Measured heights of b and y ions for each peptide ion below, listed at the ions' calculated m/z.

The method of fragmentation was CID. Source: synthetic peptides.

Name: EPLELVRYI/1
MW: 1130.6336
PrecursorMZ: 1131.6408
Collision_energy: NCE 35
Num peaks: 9
451.266 40 y3
550.335 20 y4
663.419 130 y5
681.382 10 b6
792.461 30 y6
837.483 70 b7
905.545 40 y7
1000.546 100 b8
1002.598 999 y8

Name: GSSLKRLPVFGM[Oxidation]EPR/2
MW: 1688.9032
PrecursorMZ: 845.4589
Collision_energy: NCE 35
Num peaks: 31
272.172 977 y2
345.177 44 b4
426.208 67 y7²⁺
469.793 22 b9²⁺
473.272 44 b5
474.734 67 y8²⁺
531.276 111 y9²⁺
543.327 44 b10²⁺
548.250 44 y4
605.271 89 y5
609.327 200 y10²⁺
629.373 289 b6
645.355 400 b12²⁺
673.374 155 y11²⁺
709.877 178 b13²⁺
742.457 244 b7
752.340 289 y6
758.403 178 b14²⁺
773.432 422 y13²⁺
816.948 577 y14²⁺
839.510 22 b8
938.578 155 b9
948.461 333 y8
1061.545 311 y9
1085.647 178 b10
1142.668 155 b11
1217.646 222 y10
1289.703 111 b12
1345.741 67 y11
1418.746 999 b13
1515.799 289 b14

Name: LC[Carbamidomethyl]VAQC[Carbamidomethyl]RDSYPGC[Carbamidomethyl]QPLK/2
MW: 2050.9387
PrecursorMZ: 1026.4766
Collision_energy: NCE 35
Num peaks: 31
357.250 100 y3
373.190 10 b3
444.228 30 b4
645.339 30 y5
702.360 40 y6
704.311 10 b12²⁺
784.326 20 b13²⁺
799.413 739 y7
804.867 20 y13²⁺
840.385 60 y14²⁺
848.355 30 b14²⁺
888.418 60 b7
889.919 60 y15²⁺
896.882 40 b15²⁺
953.424 70 b16²⁺
962.476 200 y8
969.935 40 y16²⁺
1003.445 330 b8
1049.508 250 y9
1090.477 100 b9
1164.535 50 y10
1253.540 999 b10
1320.636 30 y11
1350.593 30 b11
1407.614 50 b12
1480.667 40 y12
1567.645 100 b13
1608.726 20 y13
1679.763 30 y14
1695.704 340 b14
1905.840 20 b16

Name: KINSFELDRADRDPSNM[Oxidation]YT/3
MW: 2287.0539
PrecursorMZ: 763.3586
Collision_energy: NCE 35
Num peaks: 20
283.129 14 y2
544.207 14 y4
645.328 110 b11²⁺
671.296 205 y11²⁺
719.372 55 b6
723.378 246 b12²⁺
728.292 424 y6
780.892 972 b13²⁺
785.352 96 y13²⁺
849.873 68 y14²⁺
872.934 14 b15²⁺
923.407 96 y15²⁺
929.956 82 b16²⁺
947.483 82 b8
966.923 164 y16²⁺
999.420 110 y8
1003.473 137 b17²⁺
1023.945 999 y17²⁺
1080.487 903 y18²⁺
1085.005 96 b18²⁺

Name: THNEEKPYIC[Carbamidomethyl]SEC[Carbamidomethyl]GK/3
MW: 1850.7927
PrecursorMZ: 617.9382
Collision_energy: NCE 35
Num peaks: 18
239.114 150 b2
353.157 30 b3
364.165 40 y3
482.199 40 b4
493.208 10 y4
500.230 30 b8²⁺
556.772 140 b9²⁺
580.240 60 y5
611.242 60 b5
685.808 80 y11²⁺
739.337 40 b6
740.270 180 y6
744.825 20 b12²⁺
750.329 100 y12²⁺
807.350 999 y13²⁺
853.354 100 y7
1016.418 20 y8
1113.470 130 y9

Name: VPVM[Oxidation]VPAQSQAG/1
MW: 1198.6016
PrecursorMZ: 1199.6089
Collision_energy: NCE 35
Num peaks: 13
443.232 130 b4
490.226 40 y5
542.301 190 b5
639.353 20 b6
658.315 999 y7
710.391 60 b7
757.384 190 y8
838.449 340 b8
904.419 80 y9
925.481 70 b9
1053.540 330 b10
1100.541 80 y11
1124.577 480 b11